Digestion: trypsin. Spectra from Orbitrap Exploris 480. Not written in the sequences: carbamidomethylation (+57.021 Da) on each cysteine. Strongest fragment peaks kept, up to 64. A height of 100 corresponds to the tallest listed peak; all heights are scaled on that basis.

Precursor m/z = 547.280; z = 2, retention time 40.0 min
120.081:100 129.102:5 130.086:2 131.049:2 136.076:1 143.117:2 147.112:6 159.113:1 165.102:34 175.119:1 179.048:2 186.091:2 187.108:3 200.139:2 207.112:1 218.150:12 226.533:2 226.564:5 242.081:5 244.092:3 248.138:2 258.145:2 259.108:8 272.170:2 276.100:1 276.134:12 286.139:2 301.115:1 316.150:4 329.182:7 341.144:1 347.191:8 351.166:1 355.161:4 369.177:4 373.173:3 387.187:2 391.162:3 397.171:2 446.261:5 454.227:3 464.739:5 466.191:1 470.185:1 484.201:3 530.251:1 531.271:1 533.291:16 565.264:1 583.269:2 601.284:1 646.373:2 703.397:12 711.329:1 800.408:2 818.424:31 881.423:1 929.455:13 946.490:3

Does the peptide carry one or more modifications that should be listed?
No, nothing to report.

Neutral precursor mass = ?
1092.545 Da, which is the difference m/z − 1.00728 multiplied by 2.

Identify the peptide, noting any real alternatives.
* FQDGISVEAK, 0.99

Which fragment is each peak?
120.081 F immonium; 129.102 y1-H2O; 130.086 y1-NH3; 147.112 y1; 159.113 internal SV-CO; 187.108 internal SV; 200.139 y2-H2O; 218.150 y2; 244.092 internal QD; 248.138 a2; 258.145 y5-H2O 2+; 259.108 b2-NH3; 276.134 b2; 286.139 internal DGI; 301.115 internal QDG; 316.150 internal SVE; 329.182 y3-H2O; 347.191 y3; 373.173 internal DGIS; 387.187 internal SVEA; 391.162 b3; 446.261 y4; 464.739 y9-H2O 2+; 533.291 y5; 646.373 y6; 703.397 y7; 800.408 y8-H2O; 818.424 y8; 929.455 y9-NH3; 946.490 y9

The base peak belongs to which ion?
The ion at m/z 120.081 is F immonium, corresponding to the immonium ion of phenylalanine.

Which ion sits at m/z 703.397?
The ion observed at m/z 703.397 is y7. It represents the last 7 residues (GISVEAK), charge 1+.